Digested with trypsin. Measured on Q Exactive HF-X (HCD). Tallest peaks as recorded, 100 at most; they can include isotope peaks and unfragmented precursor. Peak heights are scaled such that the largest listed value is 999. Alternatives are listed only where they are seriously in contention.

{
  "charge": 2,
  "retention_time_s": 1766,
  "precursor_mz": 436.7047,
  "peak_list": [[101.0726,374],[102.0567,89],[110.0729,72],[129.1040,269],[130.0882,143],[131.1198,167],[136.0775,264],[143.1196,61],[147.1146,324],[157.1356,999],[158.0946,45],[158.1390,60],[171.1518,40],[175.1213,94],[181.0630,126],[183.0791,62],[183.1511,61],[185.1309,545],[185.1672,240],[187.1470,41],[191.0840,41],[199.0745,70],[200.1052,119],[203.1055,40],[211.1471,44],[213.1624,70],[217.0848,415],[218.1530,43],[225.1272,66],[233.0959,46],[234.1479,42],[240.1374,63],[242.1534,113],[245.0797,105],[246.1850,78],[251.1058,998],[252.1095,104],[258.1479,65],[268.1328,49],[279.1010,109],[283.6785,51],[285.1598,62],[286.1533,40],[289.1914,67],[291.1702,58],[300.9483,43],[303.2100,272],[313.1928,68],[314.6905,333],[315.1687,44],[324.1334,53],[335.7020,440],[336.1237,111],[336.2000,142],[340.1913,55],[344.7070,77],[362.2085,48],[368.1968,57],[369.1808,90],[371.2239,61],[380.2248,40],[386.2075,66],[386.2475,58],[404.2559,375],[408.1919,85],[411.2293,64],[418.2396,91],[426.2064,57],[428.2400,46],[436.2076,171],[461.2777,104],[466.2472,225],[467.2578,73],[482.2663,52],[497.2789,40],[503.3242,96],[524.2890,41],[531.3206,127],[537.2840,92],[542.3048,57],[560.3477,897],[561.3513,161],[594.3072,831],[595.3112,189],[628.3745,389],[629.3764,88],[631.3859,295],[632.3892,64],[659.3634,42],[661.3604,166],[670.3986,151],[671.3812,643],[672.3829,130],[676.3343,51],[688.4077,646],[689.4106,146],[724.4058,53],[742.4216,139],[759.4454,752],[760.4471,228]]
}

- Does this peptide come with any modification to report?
  Negative.

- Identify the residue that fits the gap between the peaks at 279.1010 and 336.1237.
  Here the gap is 57.0227, a match for glycine (G) with its residue mass of 57.0215.

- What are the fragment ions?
  a2 251.1058
y6 594.3072
imm. Y 136.0775
y4 466.2472
y6 M+1 595.3112
b3 336.1237
b2 279.1010
a2 M+1 252.1095
y1 175.1213
y5 537.2840
y1-NH3 158.0946
y3-NH3 286.1533

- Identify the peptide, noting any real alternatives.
  DYGAYAGR
Conf.: 0.95
Next best: none found
Likely co-fragmented peptide: LQAVNTVK, charge 2, m/z 436.77; its peaks: y1 147.1146, b2 242.1534, y2 246.1850, b3 313.1928, y4 461.2777, y5 560.3477, y6 631.3859, y7 759.4454